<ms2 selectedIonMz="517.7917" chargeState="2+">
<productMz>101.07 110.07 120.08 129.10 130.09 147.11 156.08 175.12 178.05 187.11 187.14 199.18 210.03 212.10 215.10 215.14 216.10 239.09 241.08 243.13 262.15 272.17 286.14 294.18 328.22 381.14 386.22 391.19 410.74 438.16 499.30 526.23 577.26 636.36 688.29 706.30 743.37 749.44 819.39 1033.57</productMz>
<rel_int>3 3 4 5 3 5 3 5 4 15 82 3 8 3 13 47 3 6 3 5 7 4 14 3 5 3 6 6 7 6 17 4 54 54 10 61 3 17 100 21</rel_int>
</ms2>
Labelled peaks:
175.12 → y1 +R
272.17 → y2 +P
386.22 → y3 +N
499.30 → y4 +I
636.36 → y5 +H
749.44 → y6 +L
410.74 → y7++ +A
215.10 → b2 +DV
286.14 → b3 +A
187.11 → a2
110.07 → immonium H
Proposed sequence: DVALHINPR
Certainty: almost certain
Theoretical neutral mass: 1033.5669 Da | Matched intensity: 25% | Backbone bonds with an ion: 7 of 8 | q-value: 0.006 | Observed mass: 1033.569 Da | Residues whose order the peaks leave open: D1-V2

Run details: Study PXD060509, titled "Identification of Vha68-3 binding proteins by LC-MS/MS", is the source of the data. The sample was sourced from Drosophila melanogaster. The sample: strain: S2 cell line; material: cells; extract: anti-HA immunoprecipitate, in-gel digest. The protease used was trypsin. Instrument | Orbitrap Fusion Lumos. Where isotope peaks gave a fragment's charge, it was converted to its singly charged m/z.